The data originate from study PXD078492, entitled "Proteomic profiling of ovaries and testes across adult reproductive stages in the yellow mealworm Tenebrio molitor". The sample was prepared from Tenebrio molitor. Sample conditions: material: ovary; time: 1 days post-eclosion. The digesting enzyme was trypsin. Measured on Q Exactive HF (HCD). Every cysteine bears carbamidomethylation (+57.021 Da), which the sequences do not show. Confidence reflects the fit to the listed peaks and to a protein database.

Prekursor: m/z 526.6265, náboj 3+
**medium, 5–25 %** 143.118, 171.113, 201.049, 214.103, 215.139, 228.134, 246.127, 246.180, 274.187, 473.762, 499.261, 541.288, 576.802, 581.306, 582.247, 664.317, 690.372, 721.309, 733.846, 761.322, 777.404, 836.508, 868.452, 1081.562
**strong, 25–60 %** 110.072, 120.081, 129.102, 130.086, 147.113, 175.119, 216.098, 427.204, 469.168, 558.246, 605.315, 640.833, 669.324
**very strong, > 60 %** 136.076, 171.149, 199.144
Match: VVVAGAGGVNHEELVK
Confidence: almost certain, 99%
Other possibilities: none in contention
Formula: C69H116N20O22 | Calculated mass: 1576.8573 Da | Error: +0.2 ppm | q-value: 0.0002 | Precursor neutral mass: 1576.858 Da | Stretches of unproven order: G7-V9, N10-L14
Annotated peaks: 147.113 -> y1, 246.180 -> y2, 868.452 -> y7, 1081.562 -> y10, 541.288 -> y10++, 576.802 -> y11++, 605.315 -> y12++, 640.833 -> y13++, 690.372 -> y14++, 199.144 -> b2, 129.102 -> y1-H2O, 130.086 -> y1-NH3, 171.149 -> a2, 228.134 -> int VAG, 110.072 -> H immonium
Probable co-eluting peptide: DSHEIYNYMHDR, 3+, precursor 527.22. Ions: 175.119 -> y1, 427.204 -> y3, 469.168 -> b4, 558.246 -> y4, 721.309 -> y5